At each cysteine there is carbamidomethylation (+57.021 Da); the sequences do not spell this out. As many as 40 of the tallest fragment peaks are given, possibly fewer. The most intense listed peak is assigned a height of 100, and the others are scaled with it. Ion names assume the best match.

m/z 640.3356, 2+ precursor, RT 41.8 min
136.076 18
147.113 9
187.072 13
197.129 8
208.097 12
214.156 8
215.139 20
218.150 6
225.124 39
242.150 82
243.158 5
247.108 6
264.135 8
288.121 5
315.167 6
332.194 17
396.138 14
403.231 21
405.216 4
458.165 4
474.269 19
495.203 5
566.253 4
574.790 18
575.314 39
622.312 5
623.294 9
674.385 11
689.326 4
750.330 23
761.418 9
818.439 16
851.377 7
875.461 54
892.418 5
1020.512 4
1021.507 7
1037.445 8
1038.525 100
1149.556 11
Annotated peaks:
y1 147.113
y2 218.150
y3 332.194
y4 403.231
y5 474.269
y6 575.314
y7 674.385
y8 761.418
y9 818.439
y10 875.461
y11 1038.525
b2 242.150
b3 405.216
y3-NH3 315.167
y11-H2O 1020.512
y11-NH3 1021.507
y12-NH3 1149.556
y12-H2O^2+ 574.790
b2-NH3 225.124
a2 214.156
Imm-Y 136.076
Candidate peptides:
* IQYGGSVTAANAK	99%
Mods: none
Elemental formula: C55H90N16O19
Mass error: -0.1 ppm
Intensity explained: 75%
Species: Bombyx mori

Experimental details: The sample under study is from Bombyx mori. The sample: material: whole animal; time: pupa, day 3 post-pupation; stage: pupa. The peptides result from digestion with trypsin. Run on Orbitrap Exploris 480, fragmented with HCD.